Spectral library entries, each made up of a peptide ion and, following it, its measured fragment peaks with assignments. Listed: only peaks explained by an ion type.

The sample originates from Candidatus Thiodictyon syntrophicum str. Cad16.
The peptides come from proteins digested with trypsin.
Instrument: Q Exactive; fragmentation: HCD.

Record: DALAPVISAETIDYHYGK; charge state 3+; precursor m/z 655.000
159.076 (5942) = a2; 169.097 (565) = AP internal
169.133 (7534) = PV-CO internal; 187.071 (9346) = b2
197.128 (10000) = PV internal; 204.134 (994) = y2
268.165 (1514) = APV internal; 272.159 (1461) = a3
282.144 (818) = b3-H2O; 300.155 (8779) = b3
310.212 (1664) = PVI internal; 367.197 (1587) = y3
371.191 (1041) = b4; 397.241 (930) = PVIS internal
504.258 (1726) = y4; 597.323 (1288) = PVISAE internal
698.839 (872) = y12++; 782.352 (1208) = y6
796.899 (3164) = y14++; 996.476 (1633) = y8
1125.516 (1732) = y9; 1196.555 (1459) = y10
1283.592 (7085) = y11; 1396.674 (4563) = y12
Match probability: 99%